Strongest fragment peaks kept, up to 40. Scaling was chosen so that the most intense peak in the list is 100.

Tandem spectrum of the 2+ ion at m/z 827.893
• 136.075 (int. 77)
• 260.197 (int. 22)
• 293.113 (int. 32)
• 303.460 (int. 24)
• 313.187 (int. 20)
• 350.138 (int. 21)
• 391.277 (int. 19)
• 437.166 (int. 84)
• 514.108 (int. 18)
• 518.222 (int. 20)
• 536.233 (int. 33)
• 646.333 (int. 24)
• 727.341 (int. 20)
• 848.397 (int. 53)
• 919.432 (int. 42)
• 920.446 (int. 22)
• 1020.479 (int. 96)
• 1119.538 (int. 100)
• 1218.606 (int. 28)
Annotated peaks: 136.075 immonium Y | 260.197 y2 | 293.113 YE internal | 437.166 b4 | 518.222 b5-H2O | 536.233 b5 | 646.333 y6 | 848.397 y8 | 919.432 y9 | 1020.479 y10 | 1119.538 y11 | 1218.606 y12
Sequence: SGYEVVTASDGEEALK
Confidence: strong, 90%
PTMs: none; Formula: C70H111N17O29; Monoisotopic mass: 1653.7734 Da; Intensity explained: 81%; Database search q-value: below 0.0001; Order not fixed by the main ion series: S1-E4, S9-D10, G11-A14, L15-K16

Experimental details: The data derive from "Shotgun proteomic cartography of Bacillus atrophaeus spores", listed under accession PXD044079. Material from Bacillus atrophaeus ATCC 9372 was analysed. Experimental condition: strain: ATCC 9372; material: spores; extract: SDS-PAGE single band, trypsin digest. Digestion was done with trypsin. The instrument was Q Exactive HF.